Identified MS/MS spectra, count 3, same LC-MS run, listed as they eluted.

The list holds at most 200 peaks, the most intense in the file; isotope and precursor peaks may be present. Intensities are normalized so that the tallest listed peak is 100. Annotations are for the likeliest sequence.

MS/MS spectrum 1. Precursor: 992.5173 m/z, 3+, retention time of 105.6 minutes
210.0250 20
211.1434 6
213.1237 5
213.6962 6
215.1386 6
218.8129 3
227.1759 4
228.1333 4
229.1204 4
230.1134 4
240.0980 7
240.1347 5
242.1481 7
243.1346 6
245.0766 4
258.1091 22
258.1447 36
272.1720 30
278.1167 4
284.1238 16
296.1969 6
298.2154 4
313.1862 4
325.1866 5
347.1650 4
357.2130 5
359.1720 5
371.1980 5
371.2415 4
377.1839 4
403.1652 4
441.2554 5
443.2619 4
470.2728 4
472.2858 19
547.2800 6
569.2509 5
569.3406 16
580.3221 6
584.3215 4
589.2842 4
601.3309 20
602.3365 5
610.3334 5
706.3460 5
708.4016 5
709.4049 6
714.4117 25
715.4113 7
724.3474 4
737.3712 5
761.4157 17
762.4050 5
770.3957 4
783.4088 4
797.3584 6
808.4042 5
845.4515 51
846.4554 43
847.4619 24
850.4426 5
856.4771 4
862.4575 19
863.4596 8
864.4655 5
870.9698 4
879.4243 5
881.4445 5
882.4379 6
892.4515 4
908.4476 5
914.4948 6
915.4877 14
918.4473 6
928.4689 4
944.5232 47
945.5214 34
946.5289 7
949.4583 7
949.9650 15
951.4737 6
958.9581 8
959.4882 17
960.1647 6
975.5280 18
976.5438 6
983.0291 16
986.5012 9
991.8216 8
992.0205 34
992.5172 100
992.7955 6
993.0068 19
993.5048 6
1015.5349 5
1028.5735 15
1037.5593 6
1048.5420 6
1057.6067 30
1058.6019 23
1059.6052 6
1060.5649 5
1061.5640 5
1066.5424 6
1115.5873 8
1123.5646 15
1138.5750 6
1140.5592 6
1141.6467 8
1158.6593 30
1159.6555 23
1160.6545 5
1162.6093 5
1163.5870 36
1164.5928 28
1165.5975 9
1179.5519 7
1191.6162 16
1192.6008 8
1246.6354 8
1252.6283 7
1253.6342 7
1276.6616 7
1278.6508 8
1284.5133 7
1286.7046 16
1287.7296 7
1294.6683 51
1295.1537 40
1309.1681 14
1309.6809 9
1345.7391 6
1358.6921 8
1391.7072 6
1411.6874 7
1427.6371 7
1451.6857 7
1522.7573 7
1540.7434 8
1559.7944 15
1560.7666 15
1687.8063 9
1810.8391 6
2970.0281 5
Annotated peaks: 272.1720: y2, 371.2415: y3, 472.2858: y4, 601.3309: y5, 714.4117: y6, 845.4515: y7, 944.5232: y8, 1057.6067: y9, 1158.6593: y10, 1286.7046: y11, 228.1333: y4-NH3++, 1141.6467: y10-NH3, 708.4016: y12-H2O++, 1115.5873: y19-H2O++, 1294.6683: y23-H2O++, 1295.1537: y23-NH3++, 1066.5424: b11-NH3, 1123.5646: b12-NH3, 986.5012: prec-H2O+++, 992.5172: prec+++, 359.1720: TFQ-H2O internal, 377.1839: TFQ internal, 602.3365: y5 iso1, 715.4113: y6 iso1, 846.4554: y7 iso1, 847.4619: y7 iso2, 945.5214: y8 iso1, 946.5289: y8 iso2, 1058.6019: y9 iso1, 1059.6052: y9 iso2, 1159.6555: y10 iso1, 1160.6545: y10 iso2
Proposed sequence: [Carbamyl]-AGVVSTGLIQNGDWTFQTLVMLETVPR
Conf.: strong
Runners-up: none in contention
PTMs: carbamylation on the N-terminus
Measured neutral mass: 2974.530 Da

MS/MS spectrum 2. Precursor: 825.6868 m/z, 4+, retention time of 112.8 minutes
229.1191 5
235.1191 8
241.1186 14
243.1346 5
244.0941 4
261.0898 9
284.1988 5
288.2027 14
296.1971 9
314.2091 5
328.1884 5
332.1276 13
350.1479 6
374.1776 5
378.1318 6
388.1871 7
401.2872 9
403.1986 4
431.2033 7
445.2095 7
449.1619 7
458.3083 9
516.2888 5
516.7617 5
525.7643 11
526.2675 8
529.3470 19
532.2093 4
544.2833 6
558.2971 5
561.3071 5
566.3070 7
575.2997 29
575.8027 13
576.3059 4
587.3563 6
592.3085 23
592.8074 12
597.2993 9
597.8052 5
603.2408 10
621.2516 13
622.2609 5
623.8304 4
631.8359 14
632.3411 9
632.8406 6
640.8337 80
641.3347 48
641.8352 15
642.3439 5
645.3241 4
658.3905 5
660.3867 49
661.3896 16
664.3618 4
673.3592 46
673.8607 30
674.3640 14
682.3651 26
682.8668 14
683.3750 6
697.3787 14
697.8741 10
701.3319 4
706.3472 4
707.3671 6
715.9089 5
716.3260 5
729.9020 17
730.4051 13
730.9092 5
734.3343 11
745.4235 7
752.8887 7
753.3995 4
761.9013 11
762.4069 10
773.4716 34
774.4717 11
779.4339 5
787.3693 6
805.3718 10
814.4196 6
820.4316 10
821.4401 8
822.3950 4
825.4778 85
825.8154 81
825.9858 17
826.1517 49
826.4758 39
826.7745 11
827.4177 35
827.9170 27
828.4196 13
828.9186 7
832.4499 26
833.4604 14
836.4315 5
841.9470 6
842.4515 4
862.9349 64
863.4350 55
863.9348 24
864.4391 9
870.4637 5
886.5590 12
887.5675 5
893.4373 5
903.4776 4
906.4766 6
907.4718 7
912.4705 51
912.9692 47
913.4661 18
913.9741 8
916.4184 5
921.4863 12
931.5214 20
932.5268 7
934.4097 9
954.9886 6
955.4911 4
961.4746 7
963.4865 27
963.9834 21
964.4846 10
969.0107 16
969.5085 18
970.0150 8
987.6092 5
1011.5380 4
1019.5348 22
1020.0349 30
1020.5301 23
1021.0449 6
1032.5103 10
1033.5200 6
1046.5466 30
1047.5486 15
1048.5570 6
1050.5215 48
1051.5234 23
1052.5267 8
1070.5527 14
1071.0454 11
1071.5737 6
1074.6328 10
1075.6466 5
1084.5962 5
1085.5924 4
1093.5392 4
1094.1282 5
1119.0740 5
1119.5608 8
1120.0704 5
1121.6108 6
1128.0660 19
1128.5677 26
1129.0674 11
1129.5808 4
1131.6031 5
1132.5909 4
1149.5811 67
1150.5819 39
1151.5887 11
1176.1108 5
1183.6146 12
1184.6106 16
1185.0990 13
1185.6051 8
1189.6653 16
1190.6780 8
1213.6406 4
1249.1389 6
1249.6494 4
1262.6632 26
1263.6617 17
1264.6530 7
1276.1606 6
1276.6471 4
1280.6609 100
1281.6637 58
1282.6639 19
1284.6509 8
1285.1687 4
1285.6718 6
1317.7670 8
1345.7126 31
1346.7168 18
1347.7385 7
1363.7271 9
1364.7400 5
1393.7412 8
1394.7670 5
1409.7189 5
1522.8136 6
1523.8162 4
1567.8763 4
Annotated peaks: 288.2027: y2, 458.3083: y4, 587.3563: y5, 658.3905: y6, 745.4235: y7, 832.4499: y8, 931.5214: y9, 1046.5466: y10, 1183.6146: y11, 592.3085: y11++, 1280.6609: y12, 640.8337: y12++, 1393.7412: y13, 697.3787: y13++, 761.9013: y14++, 827.4177: y15++, 862.9349: y16++, 912.4705: y17++, 969.0107: y18++, 1019.5348: y19++, 328.1884: b3, 820.4316: b7, 921.4863: b8, 1050.5215: b9, 525.7643: b9++, 1149.5811: b10, 575.2997: b10++, 1262.6632: b11, 631.8359: b11++, 1363.7271: b12, 682.3651: b12++, 752.8887: y14-H2O++, 903.4776: b8-H2O, 1032.5103: b9-H2O, 516.7617: b9-H2O++, 1345.7126: b12-H2O, 673.3592: b12-H2O++, 729.9020: b13-H2O++, 779.4339: b14-H2O++, 1119.0740: b20-NH3++, 1176.1108: b21-H2O++, 229.1191: EV internal, 235.1191: PH internal, 243.1346: EL internal, 261.0898: ME internal, 284.1988: LVA internal, 296.1971: VLT-H2O internal, 314.2091: VLT internal, 332.1276: AME internal, 350.1479: PHN[Deamidated] internal, 374.1776: MEL internal, 445.2095: AMEL internal, 526.2675: b9++ iso1, 575.8027: b10++ iso1, 576.3059: b10++ iso2, 592.8074: y11++ iso1, 632.3411: b11++ iso1, 632.8406: b11++ iso2, 641.3347: y12++ iso1, 641.8352: y12++ iso2, 673.8607: b12-H2O++ iso1, 674.3640: b12-H2O++ iso2, 682.8668: b12++ iso1, 697.8741: y13++ iso1, 730.4051: b13-H2O++ iso1, 730.9092: b13-H2O++ iso2, 762.4069: y14++ iso1, 821.4401: b7 iso1, 827.9170: y15++ iso1, 828.4196: y15++ iso2, 828.9186: y15++ iso3, 833.4604: y8 iso1, 863.4350: y16++ iso1, 863.9348: y16++ iso2, 864.4391: y16++ iso3, 912.9692: y17++ iso1, 913.4661: y17++ iso2, 913.9741: y17++ iso3, 932.5268: y9 iso1, 969.5085: y18++ iso1, 970.0150: y18++ iso2, 1020.0349: y19++ iso1, 1020.5301: y19++ iso2, 1033.5200: b9-H2O iso1, 1047.5486: y10 iso1, 1048.5570: y10 iso2, 1051.5234: b9 iso1, 1052.5267: b9 iso2, 1150.5819: b10 iso1, 1151.5887: b10 iso2, 1184.6106: y11 iso1, 1185.6051: y11 iso2, 1263.6617: b11 iso1, 1281.6637: y12 iso1, 1282.6639: y12 iso2, 1346.7168: b12-H2O iso1, 1364.7400: b12 iso1
Proposed sequence: DVLQNHLTEVLTLVAMELPHN[Deamidated]VSSAEAVLR
Conf.: very strong
Runners-up: none in contention
PTMs: deamidation on N21
Measured neutral mass: 3298.718 Da

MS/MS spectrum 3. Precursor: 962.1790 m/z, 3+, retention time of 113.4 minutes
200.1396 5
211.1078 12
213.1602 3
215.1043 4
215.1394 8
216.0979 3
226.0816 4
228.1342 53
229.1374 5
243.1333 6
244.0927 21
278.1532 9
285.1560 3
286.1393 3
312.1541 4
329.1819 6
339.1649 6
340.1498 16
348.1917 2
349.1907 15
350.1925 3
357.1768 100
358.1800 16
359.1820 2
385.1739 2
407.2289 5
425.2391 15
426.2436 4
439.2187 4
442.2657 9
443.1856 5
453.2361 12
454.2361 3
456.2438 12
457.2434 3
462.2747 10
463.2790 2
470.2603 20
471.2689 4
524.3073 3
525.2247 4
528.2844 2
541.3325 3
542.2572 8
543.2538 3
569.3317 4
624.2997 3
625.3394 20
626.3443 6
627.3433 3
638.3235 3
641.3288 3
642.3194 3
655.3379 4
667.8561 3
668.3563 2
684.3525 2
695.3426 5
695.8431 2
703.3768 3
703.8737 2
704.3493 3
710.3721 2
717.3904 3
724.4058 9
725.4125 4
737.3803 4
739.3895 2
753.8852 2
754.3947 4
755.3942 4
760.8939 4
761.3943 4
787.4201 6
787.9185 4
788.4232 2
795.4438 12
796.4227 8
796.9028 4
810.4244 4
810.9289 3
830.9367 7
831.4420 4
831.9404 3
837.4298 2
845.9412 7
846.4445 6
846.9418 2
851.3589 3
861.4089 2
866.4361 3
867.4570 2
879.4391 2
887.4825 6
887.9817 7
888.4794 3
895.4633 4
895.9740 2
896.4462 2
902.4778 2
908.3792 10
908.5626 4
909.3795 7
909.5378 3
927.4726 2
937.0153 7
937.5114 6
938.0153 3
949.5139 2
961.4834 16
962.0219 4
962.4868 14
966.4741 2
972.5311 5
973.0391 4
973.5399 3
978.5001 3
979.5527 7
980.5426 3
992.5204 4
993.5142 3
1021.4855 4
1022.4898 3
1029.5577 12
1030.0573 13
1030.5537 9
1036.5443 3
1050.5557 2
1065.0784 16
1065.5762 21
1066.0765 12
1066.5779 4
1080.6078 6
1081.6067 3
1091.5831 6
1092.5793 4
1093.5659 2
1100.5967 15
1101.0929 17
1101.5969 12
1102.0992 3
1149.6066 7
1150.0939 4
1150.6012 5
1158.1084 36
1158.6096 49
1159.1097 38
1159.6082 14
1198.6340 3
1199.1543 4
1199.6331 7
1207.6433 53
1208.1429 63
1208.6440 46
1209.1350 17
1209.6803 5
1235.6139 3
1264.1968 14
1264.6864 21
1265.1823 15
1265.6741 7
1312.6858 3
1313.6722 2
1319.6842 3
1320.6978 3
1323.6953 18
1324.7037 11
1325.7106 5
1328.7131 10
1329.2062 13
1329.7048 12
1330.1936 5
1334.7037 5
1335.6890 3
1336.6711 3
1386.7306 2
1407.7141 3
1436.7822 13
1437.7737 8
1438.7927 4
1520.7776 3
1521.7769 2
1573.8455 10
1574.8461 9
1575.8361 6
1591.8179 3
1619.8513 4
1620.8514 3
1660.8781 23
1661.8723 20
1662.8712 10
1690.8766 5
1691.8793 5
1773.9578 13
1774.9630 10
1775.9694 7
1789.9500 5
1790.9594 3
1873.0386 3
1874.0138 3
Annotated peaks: 278.1532: y2, 349.1907: y3, 462.2747: y4, 625.3394: y5, 724.4058: y6, 795.4438: y7, 979.5527: y9, 1080.6078: y10, 1323.6953: y12, 1436.7822: y13, 1573.8455: y14, 787.4201: y14++, 1660.8781: y15, 830.9367: y15++, 1773.9578: y16, 887.4825: y16++, 1873.0386: y17, 937.0153: y17++, 972.5311: y18++, 1029.5577: y19++, 1065.0784: y20++, 1100.5967: y21++, 1158.1084: y22++, 1207.6433: y23++, 1264.1968: y24++, 1328.7131: y25++, 228.1342: b2, 357.1768: b3, 470.2603: b4, 569.3317: b5, 684.3525: b6, 1091.5831: y21-H2O++, 1149.6066: y22-NH3++, 1198.6340: y23-H2O++, 1319.6842: y25-H2O++, 211.1078: b2-NH3, 339.1649: b3-H2O, 340.1498: b3-NH3, 453.2361: b4-NH3, 737.3803: b7-H2O, 1093.5659: b11-NH3, 1036.5443: b20-NH3++, 200.1396: a2, 329.1819: a3, 442.2657: a4, 541.3325: a5, 213.1602: IV internal, 215.1043: VD internal, 215.1394: EI-CO internal, 216.0979: NE-CO internal, 226.0816: NE-H2O internal, 243.1333: EI internal, 244.0927: NE internal, 285.1560: NAV internal, 286.1393: VDA internal, 348.1917: YIA internal, 456.2438: NEIV internal, 229.1374: b2 iso1, 350.1925: y3 iso1, 358.1800: b3 iso1, 359.1820: b3 iso2, 454.2361: b4-NH3 iso1, 457.2434: NEIV internal iso1, 463.2790: y4 iso1, 626.3443: y5 iso1, 627.3433: y5 iso2, 725.4125: y6 iso1, 787.9185: y14++ iso1, 788.4232: y14++ iso2, 831.4420: y15++ iso1, 831.9404: y15++ iso2, 887.9817: y16++ iso1, 888.4794: y16++ iso2, 937.5114: y17++ iso1, 938.0153: y17++ iso2, 973.0391: y18++ iso1, 973.5399: y18++ iso2, 1030.0573: y19++ iso1, 1030.5537: y19++ iso2, 1065.5762: y20++ iso1, 1066.0765: y20++ iso2, 1066.5779: y20++ iso3, 1081.6067: y10 iso1, 1101.0929: y21++ iso1, 1101.5969: y21++ iso2, 1102.0992: y21++ iso3, 1158.6096: y22++ iso1, 1159.1097: y22++ iso2, 1159.6082: y22++ iso3, 1208.1429: y23++ iso1, 1208.6440: y23++ iso2, 1324.7037: y12 iso1, 1325.7106: y12 iso2, 1329.2062: y25++ iso1, 1329.7048: y25++ iso2, 1437.7737: y13 iso1, 1574.8461: y14 iso1, 1575.8361: y14 iso2, 1661.8723: y15 iso1, 1662.8712: y15 iso2, 1774.9630: y16 iso1, 1775.9694: y16 iso2
Proposed sequence: LNEIVDAANAVISHIDQTALAVYIAMK isolated at M+1
Conf.: strong
Runners-up: none in contention
PTMs: none
Measured neutral mass: 2883.515 Da (M+1 peak)

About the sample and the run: In terms of species, the sample is from Homo sapiens. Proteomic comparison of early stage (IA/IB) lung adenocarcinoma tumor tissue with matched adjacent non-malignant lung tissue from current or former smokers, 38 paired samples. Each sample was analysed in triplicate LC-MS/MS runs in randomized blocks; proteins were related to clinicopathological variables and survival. Conditions of this sample: material: lung tissue; clinical group: lung adenocarcinoma tumor; method: nanoLC-MS/MS, Q Exactive Plus, data-dependent, label-free. The protease here was trypsin. For these spectra the fragmentation method was HCD.